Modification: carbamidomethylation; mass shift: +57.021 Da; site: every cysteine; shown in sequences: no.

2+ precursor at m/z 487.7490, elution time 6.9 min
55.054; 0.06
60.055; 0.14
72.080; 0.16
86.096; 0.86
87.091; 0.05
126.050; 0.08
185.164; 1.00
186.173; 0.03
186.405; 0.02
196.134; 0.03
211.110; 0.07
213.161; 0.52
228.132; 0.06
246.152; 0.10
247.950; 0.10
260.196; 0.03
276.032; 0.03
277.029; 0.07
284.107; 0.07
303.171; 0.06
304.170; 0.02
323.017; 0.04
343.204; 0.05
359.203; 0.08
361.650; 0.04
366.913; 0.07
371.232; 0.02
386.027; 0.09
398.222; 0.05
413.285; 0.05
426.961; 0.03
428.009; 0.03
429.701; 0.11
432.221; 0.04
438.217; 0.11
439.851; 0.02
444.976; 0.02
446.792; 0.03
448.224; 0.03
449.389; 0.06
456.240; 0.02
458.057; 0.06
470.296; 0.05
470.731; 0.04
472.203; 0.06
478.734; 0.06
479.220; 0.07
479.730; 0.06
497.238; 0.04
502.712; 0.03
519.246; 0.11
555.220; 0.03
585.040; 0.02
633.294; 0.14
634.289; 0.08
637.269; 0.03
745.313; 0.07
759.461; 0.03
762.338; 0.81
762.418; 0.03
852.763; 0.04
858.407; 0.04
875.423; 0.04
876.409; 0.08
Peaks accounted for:
m/z 72.080: Imm-V
m/z 86.096: Imm-L/I
m/z 185.164: a2
m/z 213.161: b2
m/z 246.152: y2
m/z 429.701: y8-NH3 2+
m/z 432.221: y4
m/z 438.217: y8 2+
m/z 456.240: b4
m/z 478.734: precursor-H2O 2+
m/z 519.246: y5
m/z 633.294: y6
m/z 745.313: y7-NH3
m/z 762.338: y7
m/z 858.407: y8-NH3
m/z 875.423: y8
Plausible peptides:
* VIENSEGAR [0.99]
Modified residues: none; Chemical formula: C39H67N13O16; Intensity explained: 64%; Cleavages seen: 6 of 8; Observed mass: 973.483 Da; Order not shown by the fragments: E6-G7, A8-R9

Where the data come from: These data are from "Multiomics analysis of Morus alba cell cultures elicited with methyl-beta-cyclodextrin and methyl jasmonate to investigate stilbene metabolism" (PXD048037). The sample comes from Morus alba. Conditions of this sample: material: suspension culture cells; extract: total protein, phenol extraction, tryptic digest; time: 48 h. Protein digestion was performed with trypsin. Acquired on 6550 iFunnel Q-TOF LC/MS with CID.